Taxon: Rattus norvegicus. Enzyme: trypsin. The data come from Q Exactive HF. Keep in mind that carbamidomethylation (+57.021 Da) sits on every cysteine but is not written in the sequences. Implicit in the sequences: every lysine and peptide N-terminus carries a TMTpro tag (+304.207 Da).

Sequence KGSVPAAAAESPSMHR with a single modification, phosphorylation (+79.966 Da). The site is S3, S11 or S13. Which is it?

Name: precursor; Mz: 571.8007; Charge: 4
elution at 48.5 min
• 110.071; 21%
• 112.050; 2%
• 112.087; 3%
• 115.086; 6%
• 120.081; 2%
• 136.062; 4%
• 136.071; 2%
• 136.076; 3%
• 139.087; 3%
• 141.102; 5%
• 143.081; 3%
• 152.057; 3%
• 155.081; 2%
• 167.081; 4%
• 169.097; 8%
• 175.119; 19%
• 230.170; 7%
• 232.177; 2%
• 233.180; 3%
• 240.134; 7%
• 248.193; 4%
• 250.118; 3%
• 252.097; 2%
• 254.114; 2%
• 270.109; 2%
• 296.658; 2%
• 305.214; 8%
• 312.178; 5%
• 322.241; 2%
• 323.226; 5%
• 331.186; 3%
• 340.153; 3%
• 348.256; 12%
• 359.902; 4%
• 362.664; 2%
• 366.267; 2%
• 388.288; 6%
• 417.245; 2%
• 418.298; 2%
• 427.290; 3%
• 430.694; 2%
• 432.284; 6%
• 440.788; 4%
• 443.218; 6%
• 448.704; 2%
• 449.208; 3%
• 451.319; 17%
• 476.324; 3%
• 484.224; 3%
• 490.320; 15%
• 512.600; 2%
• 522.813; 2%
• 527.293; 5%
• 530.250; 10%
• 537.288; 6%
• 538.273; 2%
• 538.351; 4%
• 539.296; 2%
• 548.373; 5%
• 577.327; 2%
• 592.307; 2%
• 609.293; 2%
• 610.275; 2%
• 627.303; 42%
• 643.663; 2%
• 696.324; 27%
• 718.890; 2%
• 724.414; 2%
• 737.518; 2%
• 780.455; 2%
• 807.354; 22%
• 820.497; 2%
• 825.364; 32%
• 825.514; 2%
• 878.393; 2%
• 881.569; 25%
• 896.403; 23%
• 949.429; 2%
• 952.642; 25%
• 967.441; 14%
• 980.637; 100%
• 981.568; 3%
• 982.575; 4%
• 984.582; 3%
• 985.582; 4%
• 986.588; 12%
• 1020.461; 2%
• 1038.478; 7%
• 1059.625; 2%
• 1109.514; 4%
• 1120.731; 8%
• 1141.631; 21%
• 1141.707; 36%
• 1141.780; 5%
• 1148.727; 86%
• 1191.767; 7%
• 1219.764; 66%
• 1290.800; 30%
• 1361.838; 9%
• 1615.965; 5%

Answer: S11 (KGSVPAAAAES(+79.97)PSMHR). On the basis of y4 at 530.250 and y5 at 627.303, the site that fits is S11, not S13. Agreement with b4 at 980.637, b6 at 1148.727 and b7 at 1219.764 is found for S11 but not for S3.

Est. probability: 99%
Fragment annotation: 175.119 -> y1 | 312.178 -> y2 | 443.218 -> y3 | 530.250 -> y4 | 627.303 -> y5 | 737.518 -> b1 | 881.569 -> b3 | 980.637 -> b4 | 1148.727 -> b6 | 1219.764 -> b7 | 1290.800 -> b8 | 1361.838 -> b9 | 609.293 -> y5-H2O | 610.275 -> y5-NH3 | 696.324 -> y6-H3PO4 | 825.364 -> y7-H3PO4 | 896.403 -> y8-H3PO4 | 448.704 -> y8-H3PO4^2 | 967.441 -> y9-H3PO4 | 484.224 -> y9-H3PO4^2 | 1038.478 -> y10-H3PO4 | 1109.514 -> y11-H3PO4 | 432.284 -> b3-H2O^2 | 780.455 -> b11-H3PO4^2 | 952.642 -> a4 | 1120.731 -> a6 | 1191.767 -> a7 | 115.086 -> AA-CO internal | 141.102 -> PA-CO internal | 143.081 -> AA internal | 169.097 -> PA internal | 240.134 -> PAA internal | 110.071 -> immonium H | 112.087 -> immonium R-NH3 | 305.214 -> cleaved tag